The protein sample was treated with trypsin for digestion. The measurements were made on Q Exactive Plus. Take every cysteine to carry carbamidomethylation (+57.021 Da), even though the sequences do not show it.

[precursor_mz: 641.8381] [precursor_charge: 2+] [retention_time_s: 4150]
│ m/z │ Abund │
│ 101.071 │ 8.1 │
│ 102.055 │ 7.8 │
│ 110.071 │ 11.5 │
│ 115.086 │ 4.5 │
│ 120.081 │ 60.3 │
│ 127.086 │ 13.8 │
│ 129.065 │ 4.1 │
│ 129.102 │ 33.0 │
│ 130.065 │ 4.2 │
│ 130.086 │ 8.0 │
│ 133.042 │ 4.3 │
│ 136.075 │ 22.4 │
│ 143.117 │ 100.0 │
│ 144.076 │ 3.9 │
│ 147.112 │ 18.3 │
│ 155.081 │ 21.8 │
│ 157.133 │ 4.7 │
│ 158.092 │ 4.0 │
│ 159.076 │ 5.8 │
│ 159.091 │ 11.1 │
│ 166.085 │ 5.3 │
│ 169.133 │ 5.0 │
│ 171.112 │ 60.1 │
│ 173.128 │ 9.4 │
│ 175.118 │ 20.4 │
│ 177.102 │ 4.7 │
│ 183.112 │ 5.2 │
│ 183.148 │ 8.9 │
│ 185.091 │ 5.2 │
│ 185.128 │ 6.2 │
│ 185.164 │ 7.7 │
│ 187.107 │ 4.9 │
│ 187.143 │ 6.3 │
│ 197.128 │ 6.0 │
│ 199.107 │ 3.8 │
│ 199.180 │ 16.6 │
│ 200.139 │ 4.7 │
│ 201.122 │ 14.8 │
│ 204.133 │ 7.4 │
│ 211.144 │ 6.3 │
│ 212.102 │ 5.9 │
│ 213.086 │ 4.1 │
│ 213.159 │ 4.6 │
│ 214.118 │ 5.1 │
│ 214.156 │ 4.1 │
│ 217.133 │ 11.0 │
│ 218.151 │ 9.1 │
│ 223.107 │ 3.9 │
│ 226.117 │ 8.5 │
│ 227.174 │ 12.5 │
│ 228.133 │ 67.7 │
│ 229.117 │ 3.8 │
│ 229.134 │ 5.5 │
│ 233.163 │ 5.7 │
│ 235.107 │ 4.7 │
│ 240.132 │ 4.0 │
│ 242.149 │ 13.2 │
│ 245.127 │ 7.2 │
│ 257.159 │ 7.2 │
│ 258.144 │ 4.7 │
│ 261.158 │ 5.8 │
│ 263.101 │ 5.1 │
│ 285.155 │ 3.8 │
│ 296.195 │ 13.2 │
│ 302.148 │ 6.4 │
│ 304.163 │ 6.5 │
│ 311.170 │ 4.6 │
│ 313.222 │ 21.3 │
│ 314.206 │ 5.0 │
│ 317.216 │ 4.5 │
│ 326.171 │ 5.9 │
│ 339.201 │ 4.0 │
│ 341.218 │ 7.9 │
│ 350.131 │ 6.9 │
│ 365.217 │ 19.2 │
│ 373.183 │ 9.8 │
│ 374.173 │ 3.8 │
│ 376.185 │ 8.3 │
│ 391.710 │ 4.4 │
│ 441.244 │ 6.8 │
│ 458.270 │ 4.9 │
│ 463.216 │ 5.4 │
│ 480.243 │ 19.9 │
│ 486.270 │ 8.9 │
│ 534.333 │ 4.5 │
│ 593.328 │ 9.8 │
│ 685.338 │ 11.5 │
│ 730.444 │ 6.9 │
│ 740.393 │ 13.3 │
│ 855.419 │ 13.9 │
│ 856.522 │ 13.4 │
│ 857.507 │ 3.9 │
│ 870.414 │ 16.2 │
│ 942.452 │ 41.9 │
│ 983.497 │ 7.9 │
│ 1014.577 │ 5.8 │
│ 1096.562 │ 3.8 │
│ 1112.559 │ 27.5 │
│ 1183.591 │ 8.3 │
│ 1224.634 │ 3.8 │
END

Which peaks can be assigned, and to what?
101.071 = internal AG-CO, 120.081 = imm(F), 129.065 = internal AG, 129.102 = y(1)-H2O, 130.086 = y(1)-NH3, 143.117 = a(2), 147.112 = y(1), 171.112 = b(2), 200.139 = a(3), 201.122 = y(2)-NH3, 218.151 = y(2), 228.133 = b(3), 229.117 = internal ID, 233.163 = internal FI-CO, 235.107 = internal DF-CO, 240.132 = internal GLS-H2O, 242.149 = internal AGL, 258.144 = internal GLS, 261.158 = internal FI, 263.101 = internal DF, 313.222 = a(4), 341.218 = b(4), 350.131 = internal SDF, 365.217 = y(3), 376.185 = internal DFI, 463.216 = y(4)-NH3, 480.243 = y(4), 593.328 = y(5), 740.393 = y(6), 855.419 = y(7), 942.452 = y(8), 1112.559 = y(10), 1183.591 = y(11)

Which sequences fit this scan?
VAGLSDFIDFAK
Posterior probability: 99%

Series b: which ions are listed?
b2, b3 and b4.

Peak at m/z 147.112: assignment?
That peak, m/z 147.112, is y(1): the last residue (K), charge 1+.